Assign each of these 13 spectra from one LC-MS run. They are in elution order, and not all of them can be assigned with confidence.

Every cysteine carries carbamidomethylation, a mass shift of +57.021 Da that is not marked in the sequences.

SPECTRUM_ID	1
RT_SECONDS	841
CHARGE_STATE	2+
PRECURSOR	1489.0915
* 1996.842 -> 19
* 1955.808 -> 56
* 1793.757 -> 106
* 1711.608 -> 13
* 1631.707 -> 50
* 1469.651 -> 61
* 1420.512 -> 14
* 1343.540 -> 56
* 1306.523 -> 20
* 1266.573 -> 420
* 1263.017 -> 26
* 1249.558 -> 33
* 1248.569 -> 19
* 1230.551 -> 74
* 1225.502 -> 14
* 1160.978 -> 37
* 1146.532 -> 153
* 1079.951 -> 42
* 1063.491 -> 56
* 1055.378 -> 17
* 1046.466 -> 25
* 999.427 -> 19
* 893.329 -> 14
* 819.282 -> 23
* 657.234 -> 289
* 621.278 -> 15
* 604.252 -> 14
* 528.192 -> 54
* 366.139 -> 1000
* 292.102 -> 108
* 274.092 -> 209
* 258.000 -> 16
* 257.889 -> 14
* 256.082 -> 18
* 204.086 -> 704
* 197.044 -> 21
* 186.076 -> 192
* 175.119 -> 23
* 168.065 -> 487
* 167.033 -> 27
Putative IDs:
#1 N(HexNAc4Hex5NeuAc1)GTAVCATNR 0.90
Modified residues: an N-glycan of composition HexNAc4Hex5NeuAc1 on N1; Matched intensity: 84%; Cleavages seen: 2 of 9; Residues whose order the peaks leave open: N1-V5, C6-N9
Matched peaks:
oxonium HexNAc-2H2O 168.065
y1 175.119
oxonium HexNAc-H2O 186.076
oxonium HexNAc 204.086
oxonium NeuAc-H2O 274.092
oxonium NeuAc 292.102
oxonium HexHexNAc 366.139
oxonium Hex2HexNAc 528.192
y5-NH3 604.252
y5 621.278
oxonium HexHexNAcNeuAc 657.234
Y0 1063.491
Y1 1266.573
Y2 1469.651
Y3 1631.707
Y4 1793.757
Y5 1955.808

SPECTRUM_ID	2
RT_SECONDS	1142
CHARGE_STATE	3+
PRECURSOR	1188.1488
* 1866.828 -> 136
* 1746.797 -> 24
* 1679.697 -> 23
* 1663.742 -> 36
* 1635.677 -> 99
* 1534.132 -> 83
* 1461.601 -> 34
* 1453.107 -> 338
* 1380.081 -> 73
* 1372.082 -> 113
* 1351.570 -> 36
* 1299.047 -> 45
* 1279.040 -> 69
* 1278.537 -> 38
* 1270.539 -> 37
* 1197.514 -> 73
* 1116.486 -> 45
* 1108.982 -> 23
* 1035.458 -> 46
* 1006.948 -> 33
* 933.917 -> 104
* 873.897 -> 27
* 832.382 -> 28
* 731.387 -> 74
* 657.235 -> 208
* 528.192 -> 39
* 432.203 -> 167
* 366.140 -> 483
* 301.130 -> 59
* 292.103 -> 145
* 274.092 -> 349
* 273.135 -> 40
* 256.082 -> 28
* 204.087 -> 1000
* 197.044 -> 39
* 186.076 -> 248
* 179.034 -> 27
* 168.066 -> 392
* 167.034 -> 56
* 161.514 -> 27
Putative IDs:
#1 HYTN(HexNAc4Hex4Fuc1NeuAc1)SSQDVTVPCR with an M+1 precursor 0.90
Modified residues: an N-glycan of composition HexNAc4Hex4Fuc1NeuAc1 on N4; Matched intensity: 77%; Cleavages seen: 3 of 13; Residues whose order the peaks leave open: H1-Y2, T3-D8, V9-V11, P12-R14
Matched peaks:
oxonium HexNAc-2H2O 168.066
oxonium HexNAc-H2O 186.076
oxonium HexNAc 204.087
a2 273.135
oxonium NeuAc-H2O 274.092
oxonium NeuAc 292.103
b2 301.130
oxonium HexHexNAc 366.140
y3 432.203
oxonium Hex2HexNAc 528.192
oxonium HexHexNAcNeuAc 657.235
y6 731.387
Y0++ 832.382
Y1++ 933.917
Y1+Fuc++ 1006.948
Y2++ 1035.458
Y3++ 1116.486
Y4++ 1197.514
Y5++ 1278.537
Y5++ isotope 1279.040
Y0 1663.742
Y1 1866.828

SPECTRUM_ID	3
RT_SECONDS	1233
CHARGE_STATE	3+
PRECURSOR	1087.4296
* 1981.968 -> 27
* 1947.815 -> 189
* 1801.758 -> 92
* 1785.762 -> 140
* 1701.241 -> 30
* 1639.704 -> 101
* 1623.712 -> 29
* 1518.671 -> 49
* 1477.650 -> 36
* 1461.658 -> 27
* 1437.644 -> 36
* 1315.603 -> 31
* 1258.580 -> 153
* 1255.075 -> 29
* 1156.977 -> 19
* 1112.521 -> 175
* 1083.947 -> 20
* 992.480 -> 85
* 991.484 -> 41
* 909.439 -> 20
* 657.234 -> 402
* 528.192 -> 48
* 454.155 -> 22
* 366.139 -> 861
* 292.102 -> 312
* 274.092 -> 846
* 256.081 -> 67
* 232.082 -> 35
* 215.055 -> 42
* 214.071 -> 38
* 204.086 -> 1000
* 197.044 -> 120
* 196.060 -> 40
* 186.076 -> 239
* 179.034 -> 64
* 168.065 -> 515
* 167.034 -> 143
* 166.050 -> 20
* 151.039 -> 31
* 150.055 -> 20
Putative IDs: unknown

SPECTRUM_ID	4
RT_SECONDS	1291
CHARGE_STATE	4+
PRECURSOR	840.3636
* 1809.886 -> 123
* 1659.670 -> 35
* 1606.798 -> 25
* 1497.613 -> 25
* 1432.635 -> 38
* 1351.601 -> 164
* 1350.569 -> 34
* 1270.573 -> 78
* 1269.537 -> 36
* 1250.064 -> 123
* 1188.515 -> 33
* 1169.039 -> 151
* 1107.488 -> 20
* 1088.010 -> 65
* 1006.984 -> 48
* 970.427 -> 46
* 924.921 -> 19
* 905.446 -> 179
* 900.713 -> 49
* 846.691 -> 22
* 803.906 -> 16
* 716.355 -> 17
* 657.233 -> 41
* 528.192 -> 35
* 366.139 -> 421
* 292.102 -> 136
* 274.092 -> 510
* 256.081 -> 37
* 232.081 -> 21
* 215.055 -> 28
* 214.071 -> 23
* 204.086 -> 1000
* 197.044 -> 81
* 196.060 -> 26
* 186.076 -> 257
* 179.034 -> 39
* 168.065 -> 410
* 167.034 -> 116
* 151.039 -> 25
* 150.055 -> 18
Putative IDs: unidentified

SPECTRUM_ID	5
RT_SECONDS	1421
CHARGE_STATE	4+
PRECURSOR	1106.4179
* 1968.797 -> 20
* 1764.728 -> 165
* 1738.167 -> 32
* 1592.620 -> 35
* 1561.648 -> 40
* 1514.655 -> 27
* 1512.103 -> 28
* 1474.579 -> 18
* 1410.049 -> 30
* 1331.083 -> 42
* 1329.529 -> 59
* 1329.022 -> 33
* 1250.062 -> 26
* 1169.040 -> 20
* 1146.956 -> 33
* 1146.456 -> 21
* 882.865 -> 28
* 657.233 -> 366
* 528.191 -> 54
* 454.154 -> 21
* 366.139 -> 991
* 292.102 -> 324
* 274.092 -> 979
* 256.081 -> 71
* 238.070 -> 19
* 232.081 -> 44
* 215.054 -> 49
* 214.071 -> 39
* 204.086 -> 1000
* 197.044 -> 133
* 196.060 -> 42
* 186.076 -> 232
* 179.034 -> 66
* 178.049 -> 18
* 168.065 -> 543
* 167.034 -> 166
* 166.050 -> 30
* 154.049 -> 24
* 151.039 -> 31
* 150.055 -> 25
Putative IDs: none found

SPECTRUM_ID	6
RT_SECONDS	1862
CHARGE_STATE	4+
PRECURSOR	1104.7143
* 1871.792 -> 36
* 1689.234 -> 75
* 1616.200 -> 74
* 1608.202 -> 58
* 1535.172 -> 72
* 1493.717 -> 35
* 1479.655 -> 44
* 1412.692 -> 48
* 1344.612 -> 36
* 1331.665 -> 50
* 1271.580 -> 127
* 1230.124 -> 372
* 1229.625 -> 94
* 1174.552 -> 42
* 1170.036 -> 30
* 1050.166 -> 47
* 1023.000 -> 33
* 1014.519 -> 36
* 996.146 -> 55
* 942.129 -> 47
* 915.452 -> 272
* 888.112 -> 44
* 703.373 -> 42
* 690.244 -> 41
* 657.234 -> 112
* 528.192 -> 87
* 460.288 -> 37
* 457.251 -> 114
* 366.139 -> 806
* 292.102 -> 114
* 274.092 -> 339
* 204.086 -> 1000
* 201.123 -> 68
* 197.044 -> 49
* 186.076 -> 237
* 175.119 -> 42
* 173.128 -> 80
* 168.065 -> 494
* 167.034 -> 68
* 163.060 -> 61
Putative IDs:
#1 GLTFQQNASSMCVPDQDTAIR with an N-glycan of about 2077 Da, composition not settled 0.90
Matched peaks:
oxonium HexNAc-2H2O 168.065
y1 175.119
oxonium HexNAc-H2O 186.076
oxonium HexNAc 204.086
oxonium HexHexNAc 366.139
y4 460.288
oxonium Hex2HexNAc 528.192
y6 703.373
y8 915.452
y9 1014.519
Y0++ 1170.036
y10 1174.552
Y1++ 1271.580
Y1+Fuc++ 1344.612
y13 1479.655
Y4++ 1535.172
Y5++ 1616.200

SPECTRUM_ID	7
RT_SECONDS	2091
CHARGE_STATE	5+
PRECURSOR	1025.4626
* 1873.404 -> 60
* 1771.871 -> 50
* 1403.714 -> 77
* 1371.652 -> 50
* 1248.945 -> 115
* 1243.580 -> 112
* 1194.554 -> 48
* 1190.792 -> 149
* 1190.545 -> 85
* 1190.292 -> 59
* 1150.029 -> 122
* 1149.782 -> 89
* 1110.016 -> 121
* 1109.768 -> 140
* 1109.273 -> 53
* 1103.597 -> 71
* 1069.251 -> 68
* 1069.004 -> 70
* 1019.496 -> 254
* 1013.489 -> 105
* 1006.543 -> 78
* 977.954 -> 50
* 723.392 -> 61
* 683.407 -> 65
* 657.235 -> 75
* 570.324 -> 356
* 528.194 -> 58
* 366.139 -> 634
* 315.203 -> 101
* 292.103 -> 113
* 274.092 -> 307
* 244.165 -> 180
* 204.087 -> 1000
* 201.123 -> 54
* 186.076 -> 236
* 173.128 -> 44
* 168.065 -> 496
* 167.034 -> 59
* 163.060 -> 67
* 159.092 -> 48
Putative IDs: none found

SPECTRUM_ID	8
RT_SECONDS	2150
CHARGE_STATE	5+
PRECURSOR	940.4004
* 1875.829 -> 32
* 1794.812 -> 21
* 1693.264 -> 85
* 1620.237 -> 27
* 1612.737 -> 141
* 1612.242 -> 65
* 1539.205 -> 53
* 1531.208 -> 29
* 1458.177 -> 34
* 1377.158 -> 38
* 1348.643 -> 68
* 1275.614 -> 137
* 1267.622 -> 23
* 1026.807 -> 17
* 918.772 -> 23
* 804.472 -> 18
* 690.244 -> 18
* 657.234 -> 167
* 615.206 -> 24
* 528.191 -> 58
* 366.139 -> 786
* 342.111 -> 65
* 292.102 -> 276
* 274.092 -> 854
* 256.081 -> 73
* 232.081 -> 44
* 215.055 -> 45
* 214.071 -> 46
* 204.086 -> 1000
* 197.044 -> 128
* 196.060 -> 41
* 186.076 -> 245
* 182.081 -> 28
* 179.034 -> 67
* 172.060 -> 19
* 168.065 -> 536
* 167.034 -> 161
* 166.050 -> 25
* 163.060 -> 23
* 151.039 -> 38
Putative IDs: no confident match

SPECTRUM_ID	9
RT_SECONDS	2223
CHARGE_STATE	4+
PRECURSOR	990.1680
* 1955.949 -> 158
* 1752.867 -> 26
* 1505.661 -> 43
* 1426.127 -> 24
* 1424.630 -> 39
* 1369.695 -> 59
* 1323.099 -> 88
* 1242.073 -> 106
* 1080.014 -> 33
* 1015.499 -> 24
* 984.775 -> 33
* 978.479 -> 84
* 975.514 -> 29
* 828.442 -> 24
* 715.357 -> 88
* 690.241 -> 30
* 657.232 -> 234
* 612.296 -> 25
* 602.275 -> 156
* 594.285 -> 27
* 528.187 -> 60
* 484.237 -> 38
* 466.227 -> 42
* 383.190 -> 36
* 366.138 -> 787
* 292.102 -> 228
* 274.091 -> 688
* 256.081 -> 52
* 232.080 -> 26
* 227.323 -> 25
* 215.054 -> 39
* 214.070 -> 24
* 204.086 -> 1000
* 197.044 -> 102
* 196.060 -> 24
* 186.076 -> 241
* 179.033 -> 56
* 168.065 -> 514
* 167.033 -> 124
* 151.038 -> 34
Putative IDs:
#1 YTGN(HexNAc4Hex5NeuAc2)ASALFILPDQDK 0.90
Modified residues: an N-glycan of composition HexNAc4Hex5NeuAc2 on N4; Matched intensity: 83%; Cleavages seen: 4 of 15; Residues whose order the peaks leave open: Y1-L8, P12-K16
Matched peaks:
oxonium HexNAc-2H2O 168.065
oxonium HexNAc-H2O 186.076
oxonium HexNAc 204.086
oxonium NeuAc-H2O 274.091
oxonium NeuAc 292.102
oxonium HexHexNAc 366.138
oxonium Hex2HexNAc 528.187
y5 602.275
oxonium HexHexNAcNeuAc 657.232
y6 715.357
y7 828.442
y8 975.514
Y1++ 978.479
Y2++ 1080.014
Y4++ 1242.073
Y5++ 1323.099
Y0 1752.867
Y1 1955.949

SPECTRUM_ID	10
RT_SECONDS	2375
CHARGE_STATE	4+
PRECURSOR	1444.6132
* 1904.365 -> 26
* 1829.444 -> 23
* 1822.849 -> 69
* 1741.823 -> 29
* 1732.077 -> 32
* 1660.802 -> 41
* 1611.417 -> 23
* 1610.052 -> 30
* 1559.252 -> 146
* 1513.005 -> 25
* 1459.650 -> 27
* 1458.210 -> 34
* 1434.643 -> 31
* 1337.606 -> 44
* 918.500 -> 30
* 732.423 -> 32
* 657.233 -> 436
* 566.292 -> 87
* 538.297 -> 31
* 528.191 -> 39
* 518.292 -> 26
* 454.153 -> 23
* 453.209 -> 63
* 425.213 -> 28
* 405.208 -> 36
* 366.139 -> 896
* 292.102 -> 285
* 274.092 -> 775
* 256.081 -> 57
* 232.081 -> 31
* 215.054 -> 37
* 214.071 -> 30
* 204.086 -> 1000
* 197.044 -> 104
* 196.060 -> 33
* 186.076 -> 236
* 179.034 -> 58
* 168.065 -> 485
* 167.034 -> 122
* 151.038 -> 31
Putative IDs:
#1 VSEHIPVYQQEENQTDVWTLLNGSK and an N-glycan of composition HexNAc5Hex6NeuAc3 (+2861.000 Da), position not fixed by the fragments 0.90
Matched peaks:
oxonium HexNAc-2H2O 168.065
oxonium HexNAc-H2O 186.076
oxonium HexNAc 204.086
oxonium NeuAc-H2O 274.092
oxonium NeuAc 292.102
oxonium HexHexNAc 366.139
y4 405.208
a4 425.213
b4 453.209
y5 518.292
oxonium Hex2HexNAc 528.191
a5 538.297
b5 566.292
oxonium HexHexNAcNeuAc 657.233
y7 732.423
y8 918.500
Y1++ 1559.252
Y2++ 1660.802
Y3++ 1741.823
Y4++ 1822.849

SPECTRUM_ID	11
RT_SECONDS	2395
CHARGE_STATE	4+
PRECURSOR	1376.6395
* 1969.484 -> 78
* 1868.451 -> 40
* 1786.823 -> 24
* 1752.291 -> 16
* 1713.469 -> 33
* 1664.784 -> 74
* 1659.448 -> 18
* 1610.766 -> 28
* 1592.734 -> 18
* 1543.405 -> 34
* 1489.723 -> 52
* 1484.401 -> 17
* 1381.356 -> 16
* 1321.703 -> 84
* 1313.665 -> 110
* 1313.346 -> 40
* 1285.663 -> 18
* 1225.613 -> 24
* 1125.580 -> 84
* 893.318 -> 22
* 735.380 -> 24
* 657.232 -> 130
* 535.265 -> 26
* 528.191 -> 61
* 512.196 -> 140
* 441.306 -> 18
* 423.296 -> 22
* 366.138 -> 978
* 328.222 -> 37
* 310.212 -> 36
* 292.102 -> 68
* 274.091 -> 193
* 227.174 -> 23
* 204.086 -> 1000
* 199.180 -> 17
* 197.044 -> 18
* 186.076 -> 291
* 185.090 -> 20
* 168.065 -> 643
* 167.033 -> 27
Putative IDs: unidentified

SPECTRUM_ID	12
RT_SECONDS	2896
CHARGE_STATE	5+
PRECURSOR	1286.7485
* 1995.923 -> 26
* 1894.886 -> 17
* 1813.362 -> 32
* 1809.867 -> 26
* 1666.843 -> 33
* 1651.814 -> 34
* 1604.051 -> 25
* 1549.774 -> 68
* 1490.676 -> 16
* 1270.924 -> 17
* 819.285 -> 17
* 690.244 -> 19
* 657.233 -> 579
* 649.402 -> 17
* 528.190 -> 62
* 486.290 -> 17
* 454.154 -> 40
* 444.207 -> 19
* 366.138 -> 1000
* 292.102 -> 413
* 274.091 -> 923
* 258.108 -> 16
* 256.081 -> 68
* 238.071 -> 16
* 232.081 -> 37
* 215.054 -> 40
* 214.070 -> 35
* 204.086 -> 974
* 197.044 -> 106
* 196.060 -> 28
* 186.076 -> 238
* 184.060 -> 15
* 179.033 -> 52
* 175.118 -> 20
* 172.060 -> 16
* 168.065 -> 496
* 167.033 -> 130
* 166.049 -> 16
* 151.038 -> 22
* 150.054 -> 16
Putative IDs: not identified

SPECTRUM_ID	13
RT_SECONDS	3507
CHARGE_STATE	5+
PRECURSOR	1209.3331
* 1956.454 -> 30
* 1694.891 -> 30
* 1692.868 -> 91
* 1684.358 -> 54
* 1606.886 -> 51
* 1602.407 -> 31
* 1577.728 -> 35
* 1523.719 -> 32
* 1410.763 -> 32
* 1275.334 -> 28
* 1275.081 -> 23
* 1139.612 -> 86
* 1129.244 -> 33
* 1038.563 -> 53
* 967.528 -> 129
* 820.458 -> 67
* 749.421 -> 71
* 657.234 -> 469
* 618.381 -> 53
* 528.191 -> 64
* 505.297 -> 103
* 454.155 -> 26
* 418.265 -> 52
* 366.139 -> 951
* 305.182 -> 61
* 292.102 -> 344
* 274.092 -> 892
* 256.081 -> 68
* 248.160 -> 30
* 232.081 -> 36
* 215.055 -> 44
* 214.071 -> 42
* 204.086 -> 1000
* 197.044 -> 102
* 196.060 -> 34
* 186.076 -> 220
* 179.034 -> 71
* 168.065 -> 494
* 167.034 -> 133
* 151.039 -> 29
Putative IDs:
#1 QLAHQSN(HexNAc5Hex6NeuAc3)STNIFFSPVSIATAFAMLSLGTK 0.90
Modified residues: an N-glycan of composition HexNAc5Hex6NeuAc3 on N7; Matched intensity: 86%; Cleavages seen: 12 of 29; Residues whose order the peaks leave open: Q1-S14, P15-V16, S17-A19, T29-K30
Matched peaks:
oxonium HexNAc-2H2O 168.065
oxonium HexNAc-H2O 186.076
oxonium HexNAc 204.086
y2 248.160
oxonium NeuAc-H2O 274.092
oxonium NeuAc 292.102
y3 305.182
oxonium HexHexNAc 366.139
y4 418.265
y5 505.297
oxonium Hex2HexNAc 528.191
y6 618.381
oxonium HexHexNAcNeuAc 657.234
y7 749.421
y8 820.458
y9 967.528
y10 1038.563
y11 1139.612
y14 1410.763
y16 1606.886
Y1++ 1692.868
Y4++ 1956.454

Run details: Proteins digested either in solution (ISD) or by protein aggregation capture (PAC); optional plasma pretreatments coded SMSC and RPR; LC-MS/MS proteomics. Sample conditions: material: plasma. Digestion of the proteins employed trypsin. Dissociation method: HCD.